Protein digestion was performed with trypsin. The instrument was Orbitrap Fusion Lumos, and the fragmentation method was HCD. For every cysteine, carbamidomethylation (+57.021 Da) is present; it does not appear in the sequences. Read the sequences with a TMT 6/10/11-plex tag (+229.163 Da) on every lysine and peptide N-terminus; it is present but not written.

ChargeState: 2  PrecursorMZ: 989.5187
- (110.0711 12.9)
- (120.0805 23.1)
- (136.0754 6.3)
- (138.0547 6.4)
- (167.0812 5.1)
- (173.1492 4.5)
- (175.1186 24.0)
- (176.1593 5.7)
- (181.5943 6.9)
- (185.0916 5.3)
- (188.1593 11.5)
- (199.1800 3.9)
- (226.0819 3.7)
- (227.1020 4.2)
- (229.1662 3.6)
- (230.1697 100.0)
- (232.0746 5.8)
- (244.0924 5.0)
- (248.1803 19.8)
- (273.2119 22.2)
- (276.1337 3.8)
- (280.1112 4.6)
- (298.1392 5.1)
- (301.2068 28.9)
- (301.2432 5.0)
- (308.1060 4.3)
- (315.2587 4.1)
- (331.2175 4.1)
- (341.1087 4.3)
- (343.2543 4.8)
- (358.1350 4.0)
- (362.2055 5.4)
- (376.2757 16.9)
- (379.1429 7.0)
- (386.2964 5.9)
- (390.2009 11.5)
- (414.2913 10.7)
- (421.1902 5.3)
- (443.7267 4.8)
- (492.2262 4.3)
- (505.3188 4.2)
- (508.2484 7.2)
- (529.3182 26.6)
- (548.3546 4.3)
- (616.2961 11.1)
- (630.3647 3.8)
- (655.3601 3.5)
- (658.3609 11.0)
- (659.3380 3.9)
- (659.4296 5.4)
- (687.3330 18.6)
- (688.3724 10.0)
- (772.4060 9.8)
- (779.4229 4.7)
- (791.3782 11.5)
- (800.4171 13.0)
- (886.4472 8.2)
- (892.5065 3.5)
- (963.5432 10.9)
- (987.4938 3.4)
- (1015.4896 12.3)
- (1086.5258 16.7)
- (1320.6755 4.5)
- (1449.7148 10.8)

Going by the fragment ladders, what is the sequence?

The precursor at m/z 989.5187, charge 2+, has a neutral mass of 1977.023 Da.

y ions read from the C-terminal end; the starting point is water plus a proton (19.018):
y1 175.1186: +156.1008 = R
y? 548.3546: +373.2360 = a stretch of undetermined residues
y? 779.4229: +231.0683 = a gap consistent with A + C(+57.02)
y? 892.5065: +113.0836 = L/I
y? 963.5432: +71.0367 = A
y? 1320.6755: +357.1323 = a stretch of undetermined residues
y? 1449.7148: +129.0393 = E
What remains between the final y ion and the whole peptide (MH+)? 528.32 = a gap consistent with L/I + W, after taking off the terminal +229.16

Starting from a proton (1.007), the b series reads from the N-terminus:
b1 301.2068: +300.1995 = A with the terminal +229.16
b2 414.2913: +113.0845 = L/I
b3 529.3182: +115.0269 = D
b4 658.3609: +129.0427 = E
b5 772.4060: +114.0451 = N
b6 886.4472: +114.0412 = N
b7 1015.4896: +129.0424 = E
b8 1086.5258: +71.0362 = A

Putting the steps together: ALDENNEAL<gap 231.0683><gap 373.2360>R. This is not a full sequence. Read L as L or I.

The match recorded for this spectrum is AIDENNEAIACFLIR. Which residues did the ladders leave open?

231.0683 = AC[+57.0215] (calculated 231.068)
373.2360 = FLI (calculated 373.237)
The whole peptide comes to 1977.019 Da, against 1977.023 measured.

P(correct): 0.99
Fragment matches:
immonium F	120.0805
y1	175.1186
cleaved tag	230.1697
a1	273.2119
b1	301.2068
internal ENN	358.1350
internal ACF	379.1429
a2	386.2964
b2	414.2913
internal CFL	421.1902
internal IACF	492.2262
b3	529.3182
y4	548.3546
a4	630.3647
b4	658.3609
b5	772.4060
y6	779.4229
b6	886.4472
y7	892.5065
y8	963.5432
a7	987.4938
b7	1015.4896
b8	1086.5258
y11	1320.6755
y12	1449.7148